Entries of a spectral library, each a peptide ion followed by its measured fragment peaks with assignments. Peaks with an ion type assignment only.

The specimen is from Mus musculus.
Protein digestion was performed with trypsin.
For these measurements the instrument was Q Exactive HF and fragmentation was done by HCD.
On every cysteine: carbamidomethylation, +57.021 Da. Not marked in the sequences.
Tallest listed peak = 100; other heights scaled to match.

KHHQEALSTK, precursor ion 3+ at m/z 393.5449
129.102	100	y1-H2O
130.086	67	y1-NH3
147.112	58	y1
157.133	8	internal AL-CO
185.128	9	internal AL
201.087	6	internal EA
202.112	16	b3 2+
230.150	11	y2-H2O
248.160	33	y2
249.134	35	b2-NH3
257.628	11	b4-NH3 2+
266.123	12	internal HQ
266.159	8	b2
275.124	40	internal HH
322.149	17	b5-NH3 2+
335.192	46	y3
357.667	16	b6-NH3 2+
366.181	16	b6 2+
379.708	6	y7-H2O 2+
380.202	6	y7-NH3 2+
385.215	14	b3-H2O
386.194	11	b3-NH3
395.167	7	internal HQE
403.219	8	b3
448.278	13	y4
457.239	19	y8 2+
466.203	9	internal HQEA
519.315	18	y5
525.770	13	y9 2+
532.224	7	internal HHQE
648.357	14	y6
714.334	11	b6-NH3
731.352	8	b6
759.380	6	y7-NH3
776.406	9	y7
913.472	4	y8
Confidence in the match: near certain